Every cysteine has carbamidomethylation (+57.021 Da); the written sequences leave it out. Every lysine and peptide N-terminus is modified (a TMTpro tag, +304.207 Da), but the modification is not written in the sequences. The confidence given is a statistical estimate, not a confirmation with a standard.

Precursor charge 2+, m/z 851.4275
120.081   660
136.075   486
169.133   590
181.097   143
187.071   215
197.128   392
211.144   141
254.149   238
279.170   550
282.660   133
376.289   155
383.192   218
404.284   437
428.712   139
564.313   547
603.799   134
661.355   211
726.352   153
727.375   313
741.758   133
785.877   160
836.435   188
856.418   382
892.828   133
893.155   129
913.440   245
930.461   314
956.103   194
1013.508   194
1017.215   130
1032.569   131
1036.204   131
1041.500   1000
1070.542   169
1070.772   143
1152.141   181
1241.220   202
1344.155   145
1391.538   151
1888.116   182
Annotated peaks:
* 120.08 = Imm-F
* 136.08 = Imm-Y
* 169.13 = PV-CO internal
* 187.07 = EG internal
* 197.13 = PV internal
* 254.15 = PVG internal
* 279.17 = y2
* 376.29 = a1
* 383.19 = PVGE internal
* 404.28 = b1
* 564.31 = b2
* 661.36 = y6
* 727.38 = b3
* 856.42 = b4
* 913.44 = b5
* 1013.51 = a6
* 1041.50 = b6
Putative peptide: VCYEGQPVGEFI
Confidence: confident, 99%
PTMs: only the fixed ones
Explained intensity: 65%
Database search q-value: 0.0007
Precursor neutral mass: 1700.840 Da
Stretches of unproven order: P7-E10, F11-I12

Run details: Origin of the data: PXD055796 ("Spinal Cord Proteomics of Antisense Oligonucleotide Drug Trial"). The origin of the sample is Homo sapiens. Experimental condition: run type: fraction series; material: spinal cord tissue; extract: high-pH reversed-phase peptide fraction; fraction: 60. Digestion of the proteins employed trypsin. Instrument: Orbitrap Astral; fragmentation: HCD.